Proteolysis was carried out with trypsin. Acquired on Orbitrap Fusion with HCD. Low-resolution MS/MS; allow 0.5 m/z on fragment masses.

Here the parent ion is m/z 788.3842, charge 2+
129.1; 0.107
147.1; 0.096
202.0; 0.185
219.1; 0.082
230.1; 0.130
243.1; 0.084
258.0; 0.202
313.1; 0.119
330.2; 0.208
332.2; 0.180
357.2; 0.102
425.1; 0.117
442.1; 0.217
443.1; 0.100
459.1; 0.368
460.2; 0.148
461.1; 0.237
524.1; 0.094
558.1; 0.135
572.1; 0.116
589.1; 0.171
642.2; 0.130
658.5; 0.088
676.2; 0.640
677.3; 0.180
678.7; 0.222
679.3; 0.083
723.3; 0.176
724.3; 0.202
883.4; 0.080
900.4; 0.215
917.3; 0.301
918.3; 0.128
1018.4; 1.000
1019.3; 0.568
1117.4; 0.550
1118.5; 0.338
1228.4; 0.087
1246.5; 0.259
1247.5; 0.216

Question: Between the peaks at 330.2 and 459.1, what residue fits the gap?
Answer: The difference is 128.9, which corresponds to glutamate (E), residue mass 129.0.

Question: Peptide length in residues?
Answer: It has 14 residues.

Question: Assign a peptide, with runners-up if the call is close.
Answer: {"SNQEVTQLSQEGQK": 0.99}

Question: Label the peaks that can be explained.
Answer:
y1 +K 147.1
y3 +GQ 332.2
y4 +E 461.1
y5 +Q 589.1
y6 +S 676.2
y8 +QL 917.3
y9 +T 1018.4
y10 +V 1117.4
y11 +E 1246.5
b2 +SN 202.0
b3 +Q 330.2
b4 +E 459.1
b5 +V 558.1
b8 +TQL 900.4
y1-H2O 129.1
y2-NH3 258.0
y5-NH3 572.1
b3-NH3 313.1
b4-NH3 442.1
b6-NH3 642.2
b8-NH3 883.4
b4 13C 460.2
y6 13C 677.3
y8 13C 918.3
y9 13C 1019.3
y10 13C 1118.5
y11 13C 1247.5

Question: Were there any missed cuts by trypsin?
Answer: No, none.